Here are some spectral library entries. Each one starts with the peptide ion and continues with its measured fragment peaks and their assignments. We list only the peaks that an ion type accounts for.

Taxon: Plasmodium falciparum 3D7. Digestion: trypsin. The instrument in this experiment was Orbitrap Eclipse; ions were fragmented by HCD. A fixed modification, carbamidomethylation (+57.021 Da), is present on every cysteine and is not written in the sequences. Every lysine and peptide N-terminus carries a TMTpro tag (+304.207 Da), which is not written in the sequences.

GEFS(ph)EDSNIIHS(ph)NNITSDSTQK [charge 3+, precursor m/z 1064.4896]
110.071 | 59 = immonium H; 120.081 | 15 = immonium F; 305.215 | 53 = tag ion; 362.236 | 11 = b1; 451.321 | 100 = y1; 491.279 | 34 = b2; 562.351 | 8 = y2-17; 579.380 | 21 = y2; 610.352 | 9 = a3; 638.347 | 27 = b3;
680.427 | 13 = y3; 707.371 | 11 = b4-98; 767.460 | 37 = y4; 836.409 | 16 = b5-98; 882.490 | 11 = y5; 951.437 | 19 = b6-98; 969.516 | 17 = y6; 1049.414 | 6 = b6; 1070.567 | 35 = y7; 1152.510 | 11 = b8-98;
1265.598 | 8 = b9-98; 1378.678 | 8 = b10-98
Certainty: 85%
Alternatives: GEFS(ph)EDS(ph)NIIHSNNITSDSTQK (confidence 10%)